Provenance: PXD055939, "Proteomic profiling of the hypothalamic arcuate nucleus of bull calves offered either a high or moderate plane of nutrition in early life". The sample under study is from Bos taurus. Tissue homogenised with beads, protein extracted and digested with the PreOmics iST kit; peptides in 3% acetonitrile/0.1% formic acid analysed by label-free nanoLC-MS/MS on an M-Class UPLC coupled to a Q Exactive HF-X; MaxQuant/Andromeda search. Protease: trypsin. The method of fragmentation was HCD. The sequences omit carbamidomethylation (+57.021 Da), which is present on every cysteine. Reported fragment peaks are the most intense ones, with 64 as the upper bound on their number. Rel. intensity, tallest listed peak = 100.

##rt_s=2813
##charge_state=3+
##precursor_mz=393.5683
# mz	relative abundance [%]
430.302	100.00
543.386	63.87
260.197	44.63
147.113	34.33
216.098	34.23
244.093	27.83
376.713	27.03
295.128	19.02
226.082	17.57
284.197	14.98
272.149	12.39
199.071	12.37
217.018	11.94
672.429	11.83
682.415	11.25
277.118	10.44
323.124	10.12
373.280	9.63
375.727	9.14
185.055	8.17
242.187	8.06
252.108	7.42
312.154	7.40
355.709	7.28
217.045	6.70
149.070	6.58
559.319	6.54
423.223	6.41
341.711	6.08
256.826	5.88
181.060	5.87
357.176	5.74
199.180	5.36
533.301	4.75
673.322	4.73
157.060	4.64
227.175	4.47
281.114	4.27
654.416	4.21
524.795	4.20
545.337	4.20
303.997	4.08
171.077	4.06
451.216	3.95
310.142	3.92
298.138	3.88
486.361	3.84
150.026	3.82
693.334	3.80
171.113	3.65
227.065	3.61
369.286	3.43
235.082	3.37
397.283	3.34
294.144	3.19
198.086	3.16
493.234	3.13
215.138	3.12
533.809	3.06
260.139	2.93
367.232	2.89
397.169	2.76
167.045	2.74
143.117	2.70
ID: LNHQAELLLK [confident, 99%]
PTMs: none | Elemental formula: C53H91N15O15 | Calculated mass: 1177.6819 Da | Intensity explained: 16% | From protein: Dystonin (DST, A0AAA9SCC2) | Position in protein: 6409-6418 | Residues whose order the peaks leave open: N2-E6
Peak annotations: 260.197 is y2+, 147.113 is y1+, 373.280 is y3+, 242.187 is y2-H2O+, 533.301 is y9++, 524.795 is y9-NH3++, 486.361 is y4+, 693.334 is b6+
Probably mixed in: NEIGILK, 2+, precursor 393.74. Ions: 244.093 is b2+, 357.176 is b3+, 430.302 is y4+, 543.386 is y5+, 672.429 is y6+